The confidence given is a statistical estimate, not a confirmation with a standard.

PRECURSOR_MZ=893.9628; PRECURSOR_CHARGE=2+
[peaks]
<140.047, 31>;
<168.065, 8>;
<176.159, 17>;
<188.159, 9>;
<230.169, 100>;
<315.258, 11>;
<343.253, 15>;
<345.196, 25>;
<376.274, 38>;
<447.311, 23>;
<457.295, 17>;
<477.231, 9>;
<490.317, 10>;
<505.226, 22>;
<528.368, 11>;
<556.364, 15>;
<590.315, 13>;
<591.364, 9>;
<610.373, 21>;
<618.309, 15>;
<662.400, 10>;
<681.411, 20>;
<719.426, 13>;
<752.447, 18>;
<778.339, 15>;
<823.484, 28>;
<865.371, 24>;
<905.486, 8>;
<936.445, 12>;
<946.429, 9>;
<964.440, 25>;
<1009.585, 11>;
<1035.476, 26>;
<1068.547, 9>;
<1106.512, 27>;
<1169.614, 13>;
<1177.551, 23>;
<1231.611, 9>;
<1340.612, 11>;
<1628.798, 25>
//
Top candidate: [TMT6plex]-DC[Carbamidomethyl]LC[Carbamidomethyl]SVAAAYAK[TMT6plex]
Match confidence: high
Chemical formula: C71[13C]8H129N17[15N]2O23S2; Intensity explained: 70%; Bonds covered: 11 of 11; Observed mass: 1785.911 Da
Matched peaks:
ion	m/z
y1	376.274
y2	447.311
y3	610.373
y4	681.411
y5	752.447
y6	823.484
y8	1009.585
y9	1169.614
b1	345.196
b2	505.226
b3	618.309
b4	778.339
b5	865.371
b6	964.440
b7	1035.476
b8	1106.512
b9	1177.551
b10	1340.612
b6-H2O	946.429
a2	477.231
a3	590.315
a6	936.445
intact tag	230.169

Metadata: Sample species: Nematostella vectensis. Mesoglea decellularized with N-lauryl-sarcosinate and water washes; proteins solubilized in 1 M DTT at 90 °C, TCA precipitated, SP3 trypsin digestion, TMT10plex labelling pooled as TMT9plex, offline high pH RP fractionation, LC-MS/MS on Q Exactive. Digestion enzyme: trypsin. These spectra were measured on Q Exactive.